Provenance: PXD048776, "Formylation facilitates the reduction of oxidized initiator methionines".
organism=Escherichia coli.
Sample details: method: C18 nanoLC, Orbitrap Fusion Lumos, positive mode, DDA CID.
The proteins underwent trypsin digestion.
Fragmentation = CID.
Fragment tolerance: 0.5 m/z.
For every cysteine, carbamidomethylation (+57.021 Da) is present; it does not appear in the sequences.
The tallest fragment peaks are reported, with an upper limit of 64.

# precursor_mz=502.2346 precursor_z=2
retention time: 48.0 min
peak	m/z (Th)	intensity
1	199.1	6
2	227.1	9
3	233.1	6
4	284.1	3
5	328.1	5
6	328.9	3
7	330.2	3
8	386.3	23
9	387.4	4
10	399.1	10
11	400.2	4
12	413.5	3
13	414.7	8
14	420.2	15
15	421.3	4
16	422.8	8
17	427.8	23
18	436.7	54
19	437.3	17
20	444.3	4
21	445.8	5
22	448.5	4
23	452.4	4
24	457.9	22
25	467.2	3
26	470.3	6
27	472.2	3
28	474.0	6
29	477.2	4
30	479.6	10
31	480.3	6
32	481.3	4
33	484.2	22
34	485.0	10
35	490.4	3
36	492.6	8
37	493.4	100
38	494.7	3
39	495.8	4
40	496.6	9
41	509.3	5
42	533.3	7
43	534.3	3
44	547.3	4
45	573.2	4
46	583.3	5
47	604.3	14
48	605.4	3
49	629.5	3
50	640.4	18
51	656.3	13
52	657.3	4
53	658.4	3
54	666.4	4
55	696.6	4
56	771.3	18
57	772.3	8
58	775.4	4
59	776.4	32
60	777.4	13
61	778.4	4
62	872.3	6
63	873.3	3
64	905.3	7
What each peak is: 233.1 y2 | 328.1 b3-H2O | 330.2 y3-H2O | 386.3 b6++ | 436.7 b7++ | 477.2 y4-H2O | 493.4 precursor-H2O++ | 509.3 b4 | 640.4 y5-H2O | 656.3 b5 | 657.3 b5 13C | 771.3 b6 | 772.3 b6 13C | 872.3 b7 | 873.3 b7 13C
Top hit: HAHYFDTL (95%)
Modified residues: none
Theoretical neutral mass: 1002.4559 Da
Mass error: -1.3 ppm
Intensity explained: 43%
Bonds covered: 4 of 7
From protein: Glycine dehydrogenase (decarboxylating) (gcvP, Q8XD33)
Location: 384-391
Cleavage: one end was not made by the enzyme